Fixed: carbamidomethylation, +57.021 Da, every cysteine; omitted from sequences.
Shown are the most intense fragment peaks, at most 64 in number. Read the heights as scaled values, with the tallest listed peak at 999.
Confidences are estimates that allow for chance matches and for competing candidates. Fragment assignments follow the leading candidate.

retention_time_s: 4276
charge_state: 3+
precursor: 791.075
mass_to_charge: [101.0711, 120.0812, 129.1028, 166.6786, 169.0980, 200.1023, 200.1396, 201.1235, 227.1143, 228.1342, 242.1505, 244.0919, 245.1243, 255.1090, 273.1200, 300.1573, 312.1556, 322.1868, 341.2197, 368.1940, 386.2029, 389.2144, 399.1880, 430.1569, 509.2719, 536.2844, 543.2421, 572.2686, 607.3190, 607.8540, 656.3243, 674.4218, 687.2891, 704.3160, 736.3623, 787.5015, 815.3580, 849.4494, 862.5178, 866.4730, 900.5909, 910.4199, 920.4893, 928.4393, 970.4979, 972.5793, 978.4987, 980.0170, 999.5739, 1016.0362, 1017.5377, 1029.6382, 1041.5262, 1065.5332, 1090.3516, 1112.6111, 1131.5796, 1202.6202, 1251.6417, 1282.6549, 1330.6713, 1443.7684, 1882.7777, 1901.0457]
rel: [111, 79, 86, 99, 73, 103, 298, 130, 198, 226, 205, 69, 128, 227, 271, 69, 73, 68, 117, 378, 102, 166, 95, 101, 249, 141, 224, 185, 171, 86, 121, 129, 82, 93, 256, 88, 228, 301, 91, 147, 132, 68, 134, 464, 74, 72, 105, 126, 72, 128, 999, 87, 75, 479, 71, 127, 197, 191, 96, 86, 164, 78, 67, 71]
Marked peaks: 389.2144 -> y4 | 536.2844 -> y5 | 607.3190 -> y6 | 736.3623 -> y7 | 849.4494 -> y8 | 920.4893 -> y9 | 1017.5377 -> y10 | 509.2719 -> y10²⁺ | 1131.5796 -> y11 | 1202.6202 -> y12 | 1330.6713 -> y13 | 1443.7684 -> y14 | 129.1028 -> y1-H2O | 200.1396 -> y2-H2O | 201.1235 -> y2-NH3 | 399.1880 -> b7-H2O²⁺ | 101.0711 -> Imm-Q | 120.0812 -> Imm-F
Candidate: [+43.0058]-KGTLEDQIIQANPALEAFGNAK [probable]
Molecular formula: C103H167N29O35
Calculated monoisotopic mass: 2370.2179 Da
Intensity explained: 38%
Bond coverage: 11 of 21
Precursor neutral mass: 2370.203 Da

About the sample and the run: The analysed material came from Homo sapiens. Sample conditions: clinical group: histologically normal; time: adult; material: heart; extract: SDS-PAGE gel protein fractionation; method: gel fractionation, LTQ Orbitrap Velos; fraction: 15. Fragmentation | HCD.